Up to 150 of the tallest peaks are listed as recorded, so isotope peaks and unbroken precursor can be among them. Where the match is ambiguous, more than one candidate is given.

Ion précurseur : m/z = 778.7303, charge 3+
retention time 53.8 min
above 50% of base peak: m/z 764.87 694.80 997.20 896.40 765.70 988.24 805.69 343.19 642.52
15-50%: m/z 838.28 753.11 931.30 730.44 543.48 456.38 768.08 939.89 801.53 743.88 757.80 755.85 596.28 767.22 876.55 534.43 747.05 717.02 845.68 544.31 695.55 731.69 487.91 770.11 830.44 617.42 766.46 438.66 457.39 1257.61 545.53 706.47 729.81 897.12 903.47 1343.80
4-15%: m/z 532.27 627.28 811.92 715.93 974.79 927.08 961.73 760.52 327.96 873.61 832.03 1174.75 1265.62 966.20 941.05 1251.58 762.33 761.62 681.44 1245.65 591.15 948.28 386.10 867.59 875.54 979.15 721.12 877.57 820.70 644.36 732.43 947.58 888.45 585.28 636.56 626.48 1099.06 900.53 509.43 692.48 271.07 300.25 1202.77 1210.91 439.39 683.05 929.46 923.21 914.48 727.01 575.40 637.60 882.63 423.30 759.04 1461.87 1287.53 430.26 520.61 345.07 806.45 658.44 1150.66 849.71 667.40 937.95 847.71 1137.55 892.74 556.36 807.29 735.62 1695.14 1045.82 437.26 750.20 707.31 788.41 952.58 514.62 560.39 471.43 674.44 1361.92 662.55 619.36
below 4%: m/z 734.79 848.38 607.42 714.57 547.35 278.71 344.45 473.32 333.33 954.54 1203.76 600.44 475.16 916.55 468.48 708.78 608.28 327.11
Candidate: VDGSYIAVAAGQEVTC(cam)AVSLPAR, probability 0.99
PTMs: carbamidomethylation on C16; Elemental formula: C100H164N28O34S; Protein match: Regulator of chromosome condensation (RCC1) repeat domain containing protein (ACA1_069580, L8HF27); Protein positions: 226-248; Taxon: Acanthamoeba castellanii; Residues whose order the peaks leave open: V1-A7, V8-A9, G11-Q12, E13-V14, C16-A17, P21-R23
Peak labels: y(3) = 343.19 | y(4) = 456.38 | y(5) = 543.48 | y(6) = 642.52 | y(8) = 873.61 | y(9)(2+) = 487.91 | y(11) = 1202.77 | y(13)(2+) = 694.80 | b(7) = 706.47 | b(9) = 876.55 | b(10) = 947.58 | b(15) = 1461.87 | b(18)(2+) = 896.40 | b(19)(2+) = 939.89 | y(4)-17 = 439.39 | y(7)-18 = 695.55 | b(6)-18 = 617.42 | b(17)-18(2+) = 838.28 | b(19)-18(2+) = 931.30 | a(6) = 607.42 | b(7) isotope = 707.31 | b(9) isotope = 877.57 | y(11) isotope = 1203.76

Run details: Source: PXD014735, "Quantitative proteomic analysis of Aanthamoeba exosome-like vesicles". The sample material stems from Acanthamoeba castellanii. Sample details: strain: ATCC 30010; material: extracellular vesicles from culture supernatant; medium: PYG medium (proteose peptone yeast extract glucose); extract: exosome-like vesicle protein, trypsin digest, desalted. Digested with trypsin. Peptides were fragmented with CID and the spectra were recorded on LTQ Orbitrap. Fragment tolerance: 0.5 m/z.